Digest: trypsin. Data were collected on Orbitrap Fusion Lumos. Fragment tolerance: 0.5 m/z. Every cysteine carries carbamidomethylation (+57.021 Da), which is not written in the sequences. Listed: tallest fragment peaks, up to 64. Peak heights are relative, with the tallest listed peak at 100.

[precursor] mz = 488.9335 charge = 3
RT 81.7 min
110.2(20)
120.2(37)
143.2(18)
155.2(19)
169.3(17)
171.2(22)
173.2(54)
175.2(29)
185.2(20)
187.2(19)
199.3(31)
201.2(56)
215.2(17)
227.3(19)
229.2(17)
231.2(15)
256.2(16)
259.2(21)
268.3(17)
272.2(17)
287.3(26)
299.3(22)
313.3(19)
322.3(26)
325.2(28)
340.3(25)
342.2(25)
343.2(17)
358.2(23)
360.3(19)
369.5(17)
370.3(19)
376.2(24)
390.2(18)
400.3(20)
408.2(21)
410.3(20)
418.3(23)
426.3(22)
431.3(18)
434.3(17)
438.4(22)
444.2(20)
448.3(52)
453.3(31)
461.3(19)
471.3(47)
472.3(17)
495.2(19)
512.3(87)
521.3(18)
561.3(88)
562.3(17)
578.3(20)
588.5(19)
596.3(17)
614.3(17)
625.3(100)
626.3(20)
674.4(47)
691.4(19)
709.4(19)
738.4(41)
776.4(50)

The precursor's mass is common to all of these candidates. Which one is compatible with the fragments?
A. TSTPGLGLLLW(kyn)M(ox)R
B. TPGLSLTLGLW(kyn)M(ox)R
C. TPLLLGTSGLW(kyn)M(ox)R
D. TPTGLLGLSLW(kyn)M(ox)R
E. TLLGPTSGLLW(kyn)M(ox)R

Option A. Matching b and y ions: 12 for A, 9 for B, 7 for C, 7 for D and 10 for E.

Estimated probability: 90%
Matched peaks:
- 175.2: y1
- 272.2: b3-H2O
- 313.3: y4^2+
- 322.3: y2
- 426.3: y6^2+ or b5-H2O
- 444.2: b5
- 495.2: y3-NH3
- 512.3: y3
- 588.5: y10^2+
- 596.3: b7-H2O
- 614.3: b7
- 625.3: y4
- 626.3: y4 isotope
- 709.4: b8-H2O
- 738.4: y5